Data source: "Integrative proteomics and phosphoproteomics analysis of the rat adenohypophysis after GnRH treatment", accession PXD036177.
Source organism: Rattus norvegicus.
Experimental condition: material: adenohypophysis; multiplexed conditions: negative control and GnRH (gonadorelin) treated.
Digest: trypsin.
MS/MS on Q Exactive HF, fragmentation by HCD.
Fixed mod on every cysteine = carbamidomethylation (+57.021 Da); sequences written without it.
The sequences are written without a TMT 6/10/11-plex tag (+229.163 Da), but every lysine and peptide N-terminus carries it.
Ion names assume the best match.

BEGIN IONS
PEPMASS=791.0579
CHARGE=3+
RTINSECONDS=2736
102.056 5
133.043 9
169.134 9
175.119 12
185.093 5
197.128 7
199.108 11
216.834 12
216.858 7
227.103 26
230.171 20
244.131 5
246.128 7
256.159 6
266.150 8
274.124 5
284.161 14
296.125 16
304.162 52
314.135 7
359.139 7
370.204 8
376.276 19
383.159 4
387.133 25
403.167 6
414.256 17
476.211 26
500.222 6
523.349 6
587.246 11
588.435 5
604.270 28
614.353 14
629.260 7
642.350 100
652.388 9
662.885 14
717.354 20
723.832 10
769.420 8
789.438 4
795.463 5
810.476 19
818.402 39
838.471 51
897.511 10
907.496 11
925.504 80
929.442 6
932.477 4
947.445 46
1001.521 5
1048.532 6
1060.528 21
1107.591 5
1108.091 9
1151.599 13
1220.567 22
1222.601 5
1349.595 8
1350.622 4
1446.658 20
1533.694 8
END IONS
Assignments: immonium E = 102.06, immonium C(cam) = 133.04, internal-PV-CO = 169.13, y1 = 175.12, internal-SP = 185.09, internal-PV = 197.13, internal-PE-CO = 199.11, internal-PE = 227.10, intact tag = 230.17, internal-CL-CO = 246.13, internal-PVS-H2O = 266.15, internal-CL = 274.12, internal-PVS = 284.16, internal-SPE-H2O = 296.13, y2 = 304.16, internal-SPE = 314.14, internal-PEC = 387.13, internal-ECL = 403.17, b2 = 414.26, y4 = 476.21, internal-PECL = 500.22, y5-NH3 = 587.25, y5 = 604.27, a4 = 614.35, internal-PECLE = 629.26, b4 = 642.35, y6 = 717.35, y12 2+ = 723.83, a6 = 810.48, y7 = 818.40, b6 = 838.47, a7 = 897.51, b7-H2O = 907.50, b7 = 925.50, y8-H2O = 929.44, y8 = 947.45, y9 = 1060.53, b9 = 1151.60, y10 = 1220.57, y11 = 1349.60, y12 = 1446.66, y13 = 1533.69
Candidate peptides:
- PSPMPVSPECLETLQGDER (prob. 0.99)
Mods: only the fixed ones; Theoretical neutral mass: 2370.1398 Da; Mass error: +5.1 ppm; Explained intensity: 84%; Bond coverage: 14 of 18; Protein's organism: Rattus norvegicus; Precursor neutral mass: 2370.152 Da